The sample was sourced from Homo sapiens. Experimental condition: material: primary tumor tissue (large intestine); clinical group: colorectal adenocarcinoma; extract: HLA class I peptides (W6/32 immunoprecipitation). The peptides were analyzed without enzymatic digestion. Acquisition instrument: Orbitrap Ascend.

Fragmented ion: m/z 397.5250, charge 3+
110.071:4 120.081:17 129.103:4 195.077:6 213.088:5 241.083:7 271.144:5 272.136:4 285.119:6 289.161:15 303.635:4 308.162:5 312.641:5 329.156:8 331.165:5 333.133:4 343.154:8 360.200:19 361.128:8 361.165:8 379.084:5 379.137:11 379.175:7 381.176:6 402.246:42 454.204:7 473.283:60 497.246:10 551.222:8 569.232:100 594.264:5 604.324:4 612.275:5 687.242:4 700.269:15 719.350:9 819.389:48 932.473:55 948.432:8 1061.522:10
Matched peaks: 402.246 is y3; 473.283 is y4; 604.324 is y5; 719.350 is y6; 932.473 is y8; 1061.522 is y9; 241.083 is b2-H2O; 454.204 is b4-H2O; 569.232 is b5-H2O; 285.119 is b5-H2O++; 700.269 is b6-H2O; 272.136 is int(RD); 329.156 is int(GRD)
Peptide call: EEGRDMANRI
Confidence: 0.99
Mods: none
Formula: C46H79N17O18S
Theoretical neutral mass: 1189.5510 Da
Share of listed intensity explained: 58%
Bonds covered: 6 of 9
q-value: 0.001
Order not fixed by the main ion series: G3-R4, N8-I10